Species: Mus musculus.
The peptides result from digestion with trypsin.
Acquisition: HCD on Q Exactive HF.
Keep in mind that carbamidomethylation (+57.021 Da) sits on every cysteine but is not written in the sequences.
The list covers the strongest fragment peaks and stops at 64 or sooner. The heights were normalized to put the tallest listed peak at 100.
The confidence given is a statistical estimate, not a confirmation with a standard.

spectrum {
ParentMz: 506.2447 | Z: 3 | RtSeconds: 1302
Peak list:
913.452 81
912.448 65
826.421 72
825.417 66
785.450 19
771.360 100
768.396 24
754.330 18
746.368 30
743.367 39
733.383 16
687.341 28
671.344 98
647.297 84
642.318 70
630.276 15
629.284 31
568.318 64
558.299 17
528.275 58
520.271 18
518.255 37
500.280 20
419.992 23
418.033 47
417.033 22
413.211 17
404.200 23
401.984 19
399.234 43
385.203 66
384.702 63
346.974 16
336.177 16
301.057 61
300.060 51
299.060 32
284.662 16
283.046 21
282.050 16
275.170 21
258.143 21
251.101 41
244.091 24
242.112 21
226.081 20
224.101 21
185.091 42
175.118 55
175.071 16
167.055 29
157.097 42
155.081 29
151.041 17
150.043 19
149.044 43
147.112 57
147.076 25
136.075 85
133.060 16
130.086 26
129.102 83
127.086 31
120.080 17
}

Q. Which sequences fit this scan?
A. RELENEVENEQK [99%]

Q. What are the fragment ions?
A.
129.102 y1-H2O
130.086 y1-NH3
147.112 y1
258.143 y2-NH3
275.170 y2
399.234 b3
500.280 a4
518.255 y4
528.275 b4
629.284 y5-H2O
630.276 y5-NH3
642.318 b5
647.297 y5
743.367 a6
746.368 y6
754.330 b6-NH3
771.360 b6